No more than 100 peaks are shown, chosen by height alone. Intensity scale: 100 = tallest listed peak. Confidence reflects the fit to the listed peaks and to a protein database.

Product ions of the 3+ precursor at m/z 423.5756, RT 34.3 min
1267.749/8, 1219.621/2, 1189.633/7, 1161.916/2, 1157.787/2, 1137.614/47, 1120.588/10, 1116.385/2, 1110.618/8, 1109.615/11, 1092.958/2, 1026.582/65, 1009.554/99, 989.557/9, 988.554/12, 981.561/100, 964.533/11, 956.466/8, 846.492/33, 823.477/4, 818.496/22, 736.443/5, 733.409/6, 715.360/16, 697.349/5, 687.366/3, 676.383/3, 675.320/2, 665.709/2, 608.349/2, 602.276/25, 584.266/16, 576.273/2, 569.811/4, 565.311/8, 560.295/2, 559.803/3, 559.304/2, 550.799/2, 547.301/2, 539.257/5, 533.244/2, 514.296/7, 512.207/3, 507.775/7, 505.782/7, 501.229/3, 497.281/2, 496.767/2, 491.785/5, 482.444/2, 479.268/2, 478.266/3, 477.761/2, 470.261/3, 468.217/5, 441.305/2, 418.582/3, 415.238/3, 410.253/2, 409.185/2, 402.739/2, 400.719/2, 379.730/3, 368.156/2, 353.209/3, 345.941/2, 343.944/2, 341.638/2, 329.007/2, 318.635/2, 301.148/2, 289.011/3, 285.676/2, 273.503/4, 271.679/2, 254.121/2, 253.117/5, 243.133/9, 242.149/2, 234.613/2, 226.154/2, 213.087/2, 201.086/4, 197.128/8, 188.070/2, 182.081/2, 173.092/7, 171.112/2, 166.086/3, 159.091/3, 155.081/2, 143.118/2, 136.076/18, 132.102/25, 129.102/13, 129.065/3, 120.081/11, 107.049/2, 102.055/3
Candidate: KRREYLYQL (prob. 0.99)
PTMs: none; Elemental formula: C58H93N17O15; Theoretical neutral mass: 1267.7037 Da; Protein: Serine/threonine-protein phosphatase 4 regulatory subunit 1 (PPP4R1, Q8TF05); Location: 736-744; Residues the ladder does not order: K1-R3
Ions assigned: 132.102 is y1 +L | 441.305 is b3 +KRR | 285.676 is b4^2 +E | 733.409 is b5 +Y | 846.492 is b6 +L | 1009.554 is b7 +Y | 1137.614 is b8 +Q | 242.149 is y2-H2O | 243.133 is y2-NH3 | 415.238 is b6-NH3^2 | 496.767 is b7-NH3^2 | 1120.588 is b8-NH3 | 818.496 is a6 | 981.561 is a7 | 1109.615 is a8 | 102.055 is immonium E | 136.076 is immonium Y | 1110.618 is a8 iso1

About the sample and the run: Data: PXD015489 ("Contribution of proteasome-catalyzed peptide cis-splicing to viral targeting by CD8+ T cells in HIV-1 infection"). The sample originates from Homo sapiens. Sample conditions: strain: C8166; material: T cell line cells; treatment: HIV-1 IIIB infection; extract: HLA class I-bound peptides (W6/32 immunoprecipitation). No protease was used to prepare these peptides. The instrument in this experiment was Orbitrap Fusion Lumos.